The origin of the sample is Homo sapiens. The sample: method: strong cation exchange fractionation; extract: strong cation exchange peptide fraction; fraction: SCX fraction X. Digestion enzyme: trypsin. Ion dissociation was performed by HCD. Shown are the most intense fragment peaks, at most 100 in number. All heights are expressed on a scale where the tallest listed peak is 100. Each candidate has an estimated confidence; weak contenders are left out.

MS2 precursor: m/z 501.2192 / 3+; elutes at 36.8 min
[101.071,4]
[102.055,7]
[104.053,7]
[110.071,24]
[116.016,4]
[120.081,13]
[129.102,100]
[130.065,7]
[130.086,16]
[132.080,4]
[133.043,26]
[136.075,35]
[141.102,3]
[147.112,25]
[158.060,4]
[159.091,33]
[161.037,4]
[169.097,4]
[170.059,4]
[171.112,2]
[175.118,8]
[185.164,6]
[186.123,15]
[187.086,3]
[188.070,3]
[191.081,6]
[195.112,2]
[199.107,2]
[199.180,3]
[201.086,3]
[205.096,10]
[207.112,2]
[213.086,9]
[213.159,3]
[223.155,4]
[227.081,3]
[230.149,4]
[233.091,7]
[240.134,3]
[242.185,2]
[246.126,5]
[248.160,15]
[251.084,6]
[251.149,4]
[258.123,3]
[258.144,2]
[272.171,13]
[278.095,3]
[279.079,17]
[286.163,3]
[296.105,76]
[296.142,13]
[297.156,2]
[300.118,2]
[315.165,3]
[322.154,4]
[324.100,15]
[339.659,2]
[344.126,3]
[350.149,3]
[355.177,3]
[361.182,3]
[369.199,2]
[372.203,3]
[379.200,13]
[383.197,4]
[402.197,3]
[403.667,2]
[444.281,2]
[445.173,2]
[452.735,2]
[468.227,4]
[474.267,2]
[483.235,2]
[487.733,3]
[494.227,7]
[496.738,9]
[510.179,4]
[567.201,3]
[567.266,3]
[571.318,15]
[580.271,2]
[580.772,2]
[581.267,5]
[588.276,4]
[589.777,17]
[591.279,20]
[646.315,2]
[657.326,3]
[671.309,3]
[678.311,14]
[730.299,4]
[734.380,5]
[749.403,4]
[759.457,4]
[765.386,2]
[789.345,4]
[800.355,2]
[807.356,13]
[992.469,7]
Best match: C(+57.02)YWGKESPDMTK (99%)
Chemical formula: C65H96N16O21S2
Explained intensity: 66%
Precursor neutral mass: 1500.636 Da
Residues the ladder does not order: none
Labelled peaks: 102.055 -> immonium E, 104.053 -> immonium M, 129.102 -> y1-18, 130.086 -> y1-17, 133.043 -> a1, 136.075 -> immonium Y, 147.112 -> y1, 159.091 -> immonium W, 213.086 -> internal PD, 230.149 -> y2-18, 240.134 -> internal KE-18, 248.160 -> y2, 258.144 -> internal KE, 296.105 -> a2, 296.142 -> y5(2+), 297.156 -> internal GKE-18, 300.118 -> internal SPD, 315.165 -> internal GKE, 322.154 -> internal YW-28, 324.100 -> b2, 339.659 -> y6(2+), 344.126 -> internal PDM, 350.149 -> internal YW, 372.203 -> internal WGK, 379.200 -> y3, 402.197 -> internal GKES, 403.667 -> b6-18(2+), 445.173 -> internal PDMT, 468.227 -> y8(2+), 487.733 -> y9-18(2+), 494.227 -> y4, 496.738 -> y9(2+), 510.179 -> b3, 567.201 -> b4, 580.772 -> y10-18(2+), 581.267 -> y10-17(2+), 589.777 -> y10(2+), 591.279 -> y5, 671.309 -> y11(2+), 678.311 -> y6, 789.345 -> y7-18, 807.356 -> y7, 992.469 -> y9
Probable second peptide in the scan: GKAEELHYPLGER, charge 3, m/z 500.26; its peaks: 175.118 -> y1, 186.123 -> b2, 361.182 -> y3, 474.267 -> y4, 571.318 -> y5, 734.380 -> y6, 765.386 -> b7